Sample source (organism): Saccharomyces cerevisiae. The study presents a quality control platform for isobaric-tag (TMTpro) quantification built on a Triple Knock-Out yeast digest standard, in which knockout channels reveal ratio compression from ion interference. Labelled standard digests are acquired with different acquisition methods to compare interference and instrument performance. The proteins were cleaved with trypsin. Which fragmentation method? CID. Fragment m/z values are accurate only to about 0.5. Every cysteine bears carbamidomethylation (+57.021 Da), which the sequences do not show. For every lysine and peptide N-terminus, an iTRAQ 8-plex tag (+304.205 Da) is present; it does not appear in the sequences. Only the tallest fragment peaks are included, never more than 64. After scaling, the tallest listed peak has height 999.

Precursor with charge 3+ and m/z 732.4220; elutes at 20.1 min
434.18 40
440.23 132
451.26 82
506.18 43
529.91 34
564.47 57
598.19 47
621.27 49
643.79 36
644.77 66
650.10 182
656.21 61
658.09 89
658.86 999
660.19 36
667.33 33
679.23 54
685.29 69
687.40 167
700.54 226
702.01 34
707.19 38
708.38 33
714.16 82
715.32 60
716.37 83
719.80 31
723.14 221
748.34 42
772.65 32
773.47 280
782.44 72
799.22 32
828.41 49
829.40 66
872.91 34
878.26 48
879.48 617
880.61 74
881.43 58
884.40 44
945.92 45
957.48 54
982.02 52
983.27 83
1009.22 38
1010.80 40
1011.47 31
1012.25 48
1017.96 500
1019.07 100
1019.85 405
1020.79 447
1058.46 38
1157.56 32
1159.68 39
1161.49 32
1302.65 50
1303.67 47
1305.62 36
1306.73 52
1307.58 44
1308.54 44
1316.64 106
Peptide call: ETDSFKPPSFK, 99%
Modifications: only the fixed ones
Monoisotopic mass: 2194.2402 Da
Mass error: +1.8 ppm
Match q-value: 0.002
Protein match: Fe-S cluster assembly protein DRE2 (DRE2, P36152)
Species: Saccharomyces cerevisiae
Precursor neutral mass: 2194.244 Da
Order taken from the database: E1-D3, S4-F5, S9-F10
Ion assignments:
  440.23 y5++
  451.26 y1
  650.10 b6-H2O++ or b3
  658.86 b6++
  667.33 y3-H2O
  685.29 y3
  773.47 y8++
  782.44 y4
  879.48 y5
  880.61 y5 M+1
  884.40 b5
  1316.64 b6